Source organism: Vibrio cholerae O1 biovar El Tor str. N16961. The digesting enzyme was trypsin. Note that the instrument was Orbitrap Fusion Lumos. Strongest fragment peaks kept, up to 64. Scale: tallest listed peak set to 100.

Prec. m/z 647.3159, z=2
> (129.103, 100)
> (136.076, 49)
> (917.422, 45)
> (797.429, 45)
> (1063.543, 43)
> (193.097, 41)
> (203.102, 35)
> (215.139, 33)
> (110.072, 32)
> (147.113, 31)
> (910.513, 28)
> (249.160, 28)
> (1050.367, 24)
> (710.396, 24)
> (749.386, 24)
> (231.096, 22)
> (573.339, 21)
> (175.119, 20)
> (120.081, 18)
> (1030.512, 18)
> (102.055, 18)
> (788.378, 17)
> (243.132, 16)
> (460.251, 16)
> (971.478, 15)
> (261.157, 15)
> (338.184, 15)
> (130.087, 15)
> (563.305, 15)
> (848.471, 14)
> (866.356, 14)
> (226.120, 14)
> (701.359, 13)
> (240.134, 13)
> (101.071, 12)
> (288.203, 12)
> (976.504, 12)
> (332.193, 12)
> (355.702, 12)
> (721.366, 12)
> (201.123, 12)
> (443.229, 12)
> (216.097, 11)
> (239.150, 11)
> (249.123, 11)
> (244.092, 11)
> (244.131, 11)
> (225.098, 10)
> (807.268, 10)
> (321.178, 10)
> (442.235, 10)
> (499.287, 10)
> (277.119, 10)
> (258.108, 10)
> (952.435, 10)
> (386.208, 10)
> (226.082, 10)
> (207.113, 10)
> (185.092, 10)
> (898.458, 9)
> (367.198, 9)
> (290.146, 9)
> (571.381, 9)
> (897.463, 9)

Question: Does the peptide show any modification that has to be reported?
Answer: No, none to report.

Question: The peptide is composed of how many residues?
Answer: Peptide length = 12 residues.

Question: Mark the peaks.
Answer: 147.113 -> y1 | 321.178 -> y3 | 563.305 -> y5 | 749.386 -> y6 | 460.251 -> y8 2+ | 976.504 -> y9 | 1063.543 -> y10 | 231.096 -> b2 | 129.103 -> y1-H2O | 130.087 -> y1-NH3 | 203.102 -> a2 | 102.055 -> imm(E)

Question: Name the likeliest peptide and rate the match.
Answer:
1) TESGAVWLESSK - 90%

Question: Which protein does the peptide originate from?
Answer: Tyrosine--tRNA ligase 1 (tyrS1, Q9KUQ0), residues 239 to 250.

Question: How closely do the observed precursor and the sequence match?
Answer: Theoretical m/z = 647.3197, thus error = -5.9 ppm.

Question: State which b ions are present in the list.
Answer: b2.

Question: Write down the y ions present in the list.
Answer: y1, y3, y5, y6, y8, y9 and y10.